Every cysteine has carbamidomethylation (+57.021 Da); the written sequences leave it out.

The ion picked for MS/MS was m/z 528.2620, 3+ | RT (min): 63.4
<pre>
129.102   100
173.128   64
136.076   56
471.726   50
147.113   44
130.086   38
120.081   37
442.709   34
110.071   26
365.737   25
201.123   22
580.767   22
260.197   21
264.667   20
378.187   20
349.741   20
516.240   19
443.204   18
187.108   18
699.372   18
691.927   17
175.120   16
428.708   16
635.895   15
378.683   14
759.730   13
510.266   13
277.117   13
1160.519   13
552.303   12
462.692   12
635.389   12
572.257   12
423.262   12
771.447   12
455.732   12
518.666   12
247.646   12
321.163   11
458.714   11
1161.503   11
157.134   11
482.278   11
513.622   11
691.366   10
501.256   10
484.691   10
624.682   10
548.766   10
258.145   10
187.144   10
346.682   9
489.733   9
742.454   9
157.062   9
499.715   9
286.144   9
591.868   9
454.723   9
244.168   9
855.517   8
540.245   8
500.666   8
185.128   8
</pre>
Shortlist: {"HRVTM[Oxidation]NEFEYLK": "99%"}
Modified residues: oxidation on M5
Calculated mass: 1581.7610 Da
Share of listed intensity explained: 48%
Bonds covered: 8 of 11
Protein match: RAC-alpha serine/threonine-protein kinase (AKT1, P31749)
Location: 143-154
Observed mass: 1581.764 Da
Residues whose order the peaks leave open: H1-T4
Peak labels:
<pre>
129.102   100 = y1-18
173.128   64 = n/a
136.076   56 = imm(Y)
471.726   50 = y7^2+
147.113   44 = y1
130.086   38 = y1-17
120.081   37 = imm(F)
442.709   34 = b7^2+
110.071   26 = imm(H)
365.737   25 = n/a
201.123   22 = n/a
580.767   22 = b9^2+
260.197   21 = y2
264.667   20 = n/a
378.187   20 = b6^2+
349.741   20 = n/a
516.240   19 = b8^2+
443.204   18 = n/a
187.108   18 = n/a
699.372   18 = y5
691.927   17 = n/a
175.120   16 = n/a
428.708   16 = n/a
635.895   15 = n/a
378.683   14 = n/a
759.730   13 = n/a
510.266   13 = n/a
277.117   13 = n/a
1160.519   13 = b9
552.303   12 = y4
462.692   12 = n/a
635.389   12 = n/a
572.257   12 = n/a
423.262   12 = y3
771.447   12 = n/a
455.732   12 = n/a
518.666   12 = n/a
247.646   12 = b4^2+
321.163   11 = b5^2+
458.714   11 = n/a
1161.503   11 = n/a
157.134   11 = n/a
482.278   11 = n/a
513.622   11 = n/a
691.366   10 = b6-64
501.256   10 = n/a
484.691   10 = n/a
624.682   10 = n/a
548.766   10 = n/a
258.145   10 = n/a
187.144   10 = n/a
346.682   9 = n/a
489.733   9 = n/a
742.454   9 = n/a
157.062   9 = n/a
499.715   9 = n/a
286.144   9 = n/a
591.868   9 = n/a
454.723   9 = n/a
244.168   9 = n/a
855.517   8 = n/a
540.245   8 = n/a
500.666   8 = n/a
185.128   8 = n/a
</pre>

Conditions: Source organism: Homo sapiens. Sample conditions: strain: HEK293T; material: cells; genotype: HA-AKT1 overexpression; time: 48 h post transfection; extract: HA immunoprecipitation, AKT1 gel band. Peptides were produced with trypsin as the protease. Fragmentation was carried out by HCD, with Orbitrap Fusion Lumos as the instrument.